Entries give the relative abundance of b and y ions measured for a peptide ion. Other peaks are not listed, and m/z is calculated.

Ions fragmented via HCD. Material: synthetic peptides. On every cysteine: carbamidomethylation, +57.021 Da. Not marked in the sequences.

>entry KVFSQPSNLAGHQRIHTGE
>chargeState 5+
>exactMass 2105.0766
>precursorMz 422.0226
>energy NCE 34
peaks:
148.0604/1.000 [y1]
205.0819/0.333 [y2]
228.1707/0.325 [b2]
306.1296/0.309 [y3]
356.6905/0.036 [y6²⁺]
369.1881/0.047 [y10³⁺]
375.2391/0.643 [b3]
387.7109/0.034 [b7²⁺]
420.7198/0.107 [y7²⁺]
443.1885/0.250 [y4]
444.7323/0.035 [b8²⁺]
462.2711/0.442 [b4]
489.2492/0.445 [y8²⁺]
506.2587/0.493 [y14³⁺]
517.7599/0.713 [y9²⁺]
553.2785/0.861 [y10²⁺]
590.3297/0.120 [b5]
609.8206/0.256 [y11²⁺]
666.8420/0.296 [y12²⁺]
710.3580/0.654 [y13²⁺]
712.3737/0.179 [y6]
774.4145/0.087 [b7]
840.4323/0.255 [y7]
1034.5126/0.180 [y9]
1105.5497/0.106 [y10]

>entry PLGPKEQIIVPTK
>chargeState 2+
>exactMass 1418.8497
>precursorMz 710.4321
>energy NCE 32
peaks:
147.1128/0.160 [y1]
211.1441/0.048 [b2]
248.1605/0.132 [y2]
268.1656/0.054 [b3]
345.2133/1.000 [y3]
432.2529/0.081 [b8²⁺]
444.2816/0.114 [y4]
488.7949/0.023 [b9²⁺]
493.3133/0.031 [b5]
557.3657/0.019 [y5]
576.8530/0.029 [y10²⁺]
605.3637/0.145 [y11²⁺]
622.3559/0.029 [b6]
661.9058/0.032 [y12²⁺]
750.4145/0.064 [b7]
863.4985/0.206 [b8]
927.5510/0.030 [y8]
976.5826/0.256 [b9]
1075.6510/0.505 [b10]
1152.6987/0.019 [y10]
1209.7201/0.075 [y11]

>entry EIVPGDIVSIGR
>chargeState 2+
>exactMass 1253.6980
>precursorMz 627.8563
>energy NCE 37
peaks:
175.1190/0.038 [y1]
232.1404/0.037 [y2]
243.1339/0.373 [b2]
342.2024/0.014 [b3]
345.2245/0.030 [y3]
432.2565/0.160 [y4]
457.2587/0.179 [y9²⁺]
506.7929/0.006 [y10²⁺]
531.3250/0.211 [y5]
644.4090/0.263 [y6]
724.3876/0.003 [b7]
759.4359/0.112 [y7]
816.4574/0.284 [y8]
913.5101/1.000 [y9]
1012.5786/0.082 [y10]

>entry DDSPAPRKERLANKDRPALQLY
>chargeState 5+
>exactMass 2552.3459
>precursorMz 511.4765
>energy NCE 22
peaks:
182.0812/0.968 [y1]
231.0612/0.222 [b2]
295.1652/0.167 [y2]
318.0932/0.048 [b3]
536.3079/0.064 [y4]
711.0504/0.104 [b19³⁺]
753.7366/1.000 [b20³⁺]

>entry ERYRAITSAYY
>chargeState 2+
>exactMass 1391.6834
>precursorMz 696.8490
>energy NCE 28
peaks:
182.0812/0.494 [y1]
286.1510/0.061 [b2]
345.1445/0.293 [y2]
395.2219/0.048 [b6²⁺]
416.1816/0.041 [y3]
445.7458/0.028 [b7²⁺]
449.2143/0.017 [b3]
489.2618/0.059 [b8²⁺]
503.2137/0.014 [y4]
524.7803/0.285 [b9²⁺]
554.2771/0.034 [y9²⁺]
604.2613/0.024 [y5]
605.3154/0.089 [b4]
606.3120/0.700 [b10²⁺]
632.3276/1.000 [y10²⁺]
676.3525/0.035 [b5]
944.4836/0.018 [y8]
1048.5535/0.052 [b9]
1107.5470/0.115 [y9]

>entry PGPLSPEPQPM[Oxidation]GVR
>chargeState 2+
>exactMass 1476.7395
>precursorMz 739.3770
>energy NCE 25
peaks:
155.0815/0.060 [b2]
175.1190/0.084 [y1]
252.1343/0.059 [b3]
365.2183/0.198 [b4]
452.2504/0.520 [b5]
513.7555/0.043 [y9²⁺]
557.2715/0.046 [y10²⁺]
575.2970/0.109 [y5]
662.3399/0.389 [y12²⁺]
678.3457/0.135 [b7]
690.8506/0.125 [y13²⁺]
703.3556/0.026 [y6]
800.4083/0.272 [y7]
903.4570/0.060 [b9]
929.4509/0.031 [y8]
1026.5037/1.000 [y9]
1113.5358/0.264 [y10]
1226.6198/0.033 [y11]
1380.6940/0.022 [y13]

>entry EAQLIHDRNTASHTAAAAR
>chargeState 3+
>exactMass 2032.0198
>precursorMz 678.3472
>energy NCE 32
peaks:
175.1190/0.159 [y1]
201.0870/0.066 [b2]
329.1456/0.534 [b3]
349.1906/0.184 [y7²⁺]
388.2303/0.051 [y4]
392.7067/0.073 [y8²⁺]
442.2296/0.330 [b4]
459.2674/0.412 [y5]
560.3151/0.708 [y6]
589.7993/0.070 [b10²⁺]
613.8210/0.348 [y12²⁺]
625.3178/0.082 [b11²⁺]
668.8339/0.053 [b12²⁺]
671.3345/0.352 [y13²⁺]
697.3740/0.265 [y7]
737.3633/0.064 [b13²⁺]
739.8640/1.000 [y14²⁺]
784.4060/0.335 [y8]
787.8871/0.256 [b14²⁺]
796.4060/0.541 [y15²⁺]
852.9481/0.364 [y16²⁺]
855.4431/0.087 [y9]
916.9774/0.190 [y17²⁺]

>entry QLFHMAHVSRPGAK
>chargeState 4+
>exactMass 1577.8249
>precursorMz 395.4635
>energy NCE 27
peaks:
147.1128/0.176 [y1]
186.6157/0.023 [y4²⁺]
218.1499/0.013 [y2]
242.1499/0.022 [b2]
275.1714/0.016 [y3]
284.4997/0.290 [y8³⁺]
308.1788/0.302 [y9³⁺]
308.1823/0.302 [y6²⁺]
351.8589/0.282 [y10³⁺]
357.7165/0.503 [y7²⁺]
372.2242/0.150 [y4]
389.2183/0.045 [b3]
397.5452/1.000 [y11³⁺]
426.2459/0.664 [y8²⁺]
446.5680/0.657 [y12³⁺]
461.7645/0.378 [y9²⁺]
478.2471/0.244 [b13³⁺]
484.2627/0.084 [y13³⁺]
527.2847/0.422 [y10²⁺]
595.8142/0.254 [y11²⁺]
615.3573/0.466 [y6]
669.3484/0.056 [y12²⁺]
714.4257/0.357 [y7]
851.4846/0.021 [y8]
922.5217/0.017 [y9]

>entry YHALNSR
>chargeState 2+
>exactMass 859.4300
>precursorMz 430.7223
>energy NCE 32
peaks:
175.1190/0.150 [y1]
301.1295/0.457 [b2]
349.1906/0.700 [y6²⁺]
372.1666/0.077 [b3]
376.1939/0.020 [y3]
489.2780/0.291 [y4]
560.3151/1.000 [y5]